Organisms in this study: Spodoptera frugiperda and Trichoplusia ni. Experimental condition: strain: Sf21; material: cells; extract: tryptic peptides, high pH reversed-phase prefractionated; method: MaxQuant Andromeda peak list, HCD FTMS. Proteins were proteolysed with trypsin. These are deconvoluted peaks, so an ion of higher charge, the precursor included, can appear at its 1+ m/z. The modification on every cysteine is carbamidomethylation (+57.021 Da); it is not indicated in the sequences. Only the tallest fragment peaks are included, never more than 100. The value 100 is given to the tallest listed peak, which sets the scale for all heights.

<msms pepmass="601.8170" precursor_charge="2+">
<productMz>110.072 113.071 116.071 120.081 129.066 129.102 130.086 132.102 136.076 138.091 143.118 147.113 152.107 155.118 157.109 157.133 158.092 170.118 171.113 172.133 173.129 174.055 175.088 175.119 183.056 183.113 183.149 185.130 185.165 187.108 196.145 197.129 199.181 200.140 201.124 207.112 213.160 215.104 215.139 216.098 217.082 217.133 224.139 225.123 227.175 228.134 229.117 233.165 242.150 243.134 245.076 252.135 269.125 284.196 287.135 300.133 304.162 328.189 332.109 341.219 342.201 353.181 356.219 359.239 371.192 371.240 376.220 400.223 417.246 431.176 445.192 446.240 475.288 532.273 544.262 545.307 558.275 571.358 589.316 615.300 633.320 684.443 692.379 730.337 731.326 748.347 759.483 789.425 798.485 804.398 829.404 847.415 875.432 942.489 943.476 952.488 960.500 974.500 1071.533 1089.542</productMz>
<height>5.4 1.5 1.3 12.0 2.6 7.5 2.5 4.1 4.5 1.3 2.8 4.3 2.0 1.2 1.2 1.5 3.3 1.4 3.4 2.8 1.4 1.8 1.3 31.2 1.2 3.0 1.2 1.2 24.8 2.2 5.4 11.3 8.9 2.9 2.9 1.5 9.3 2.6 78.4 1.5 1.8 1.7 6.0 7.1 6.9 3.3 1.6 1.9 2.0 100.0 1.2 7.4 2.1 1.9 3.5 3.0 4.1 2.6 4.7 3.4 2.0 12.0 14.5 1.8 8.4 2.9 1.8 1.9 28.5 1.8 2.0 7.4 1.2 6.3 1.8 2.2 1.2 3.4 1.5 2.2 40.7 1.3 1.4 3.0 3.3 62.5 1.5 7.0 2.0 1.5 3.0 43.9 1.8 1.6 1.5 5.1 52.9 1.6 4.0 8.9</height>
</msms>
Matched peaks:
| m/z | ion |
|---|---|
| 175.119 | y1 +R |
| 304.162 | y2 +E |
| 417.246 | y3 +I |
| 532.273 | y4 +D |
| 633.320 | y5 +T |
| 748.347 | y6 +D |
| 847.415 | y7 +V |
| 960.500 | y8 +L |
| 1089.542 | y9 +E |
| 243.134 | b2 +LE |
| 356.219 | b3 +L |
| 157.109 | y1-H2O |
| 158.092 | y1-NH3 |
| 287.135 | y2-NH3 |
| 400.223 | y3-NH3 |
| 730.337 | y6-H2O |
| 731.326 | y6-NH3 |
| 829.404 | y7-H2O |
| 942.489 | y8-H2O |
| 943.476 | y8-NH3 |
| 1071.533 | y9-H2O |
| 225.123 | b2-H2O |
| 215.139 | a2 |
| 185.165 | internal-LV-CO |
| 187.108 | internal-VD-CO |
| 201.124 | internal-DI-CO |
| 213.160 | internal-LV |
| 215.104 | internal-VD |
| 217.082 | internal-DT |
| 229.117 | internal-DI |
| 328.189 | internal-LVD |
| 332.109 | internal-DTD |
| 342.201 | internal-ELV |
| 431.176 | internal-VDTD |
| 445.192 | internal-DTDI |
Putative peptide: LELVDTDIER
Confidence: 99%
Calculated mass: 1201.6190 Da
Intensity explained: 72%
Cleavages seen: 9 of 9
Precursor neutral mass: 1201.619 Da
Order taken from the database: none